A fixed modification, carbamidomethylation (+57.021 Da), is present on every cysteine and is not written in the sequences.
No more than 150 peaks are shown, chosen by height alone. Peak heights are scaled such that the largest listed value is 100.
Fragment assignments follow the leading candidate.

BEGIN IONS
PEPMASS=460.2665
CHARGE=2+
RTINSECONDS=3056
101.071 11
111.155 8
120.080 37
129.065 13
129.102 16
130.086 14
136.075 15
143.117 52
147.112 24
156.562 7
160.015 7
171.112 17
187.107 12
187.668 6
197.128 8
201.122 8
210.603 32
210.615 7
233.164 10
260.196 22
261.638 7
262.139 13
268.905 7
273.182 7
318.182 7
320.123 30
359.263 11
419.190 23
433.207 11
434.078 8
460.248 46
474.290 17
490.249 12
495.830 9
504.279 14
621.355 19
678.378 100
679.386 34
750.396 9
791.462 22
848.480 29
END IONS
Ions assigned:
* 147.112 = y1 +K
* 260.196 = y2 +L
* 359.263 = y3 +V
* 474.290 = y4 +D
* 621.355 = y5 +F
* 678.378 = y6 +G
* 791.462 = y7 +L
* 848.480 = y8 +G
* 129.065 = b2 +AG
* 129.102 = y1-H2O
* 130.086 = y1-NH3
* 101.071 = a2
* 143.117 = int(GL-CO)
* 171.112 = int(GL)
* 318.182 = int(LGF)
* 320.123 = int(GFD)
* 419.190 = int(GFDV)
* 433.207 = int(LGFD)
* 120.080 = immonium F
* 679.386 = y6 13C
Best candidate: AGLGFDVLK, firm, 99%
Modified residues: none | Theoretical neutral mass: 918.5175 Da | Precursor mass error: +1.1 ppm | Explained intensity: 67% | Bonds covered: 8 of 8 | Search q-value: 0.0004 | Cleavage: one end was not made by the enzyme

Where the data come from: The biological material was derived from Actinia fragacea. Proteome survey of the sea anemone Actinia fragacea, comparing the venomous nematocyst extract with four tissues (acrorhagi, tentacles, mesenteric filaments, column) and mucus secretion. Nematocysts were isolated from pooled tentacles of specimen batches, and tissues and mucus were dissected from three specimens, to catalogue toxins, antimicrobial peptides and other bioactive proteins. The digesting enzyme was trypsin. For these measurements the instrument was Q Exactive HF.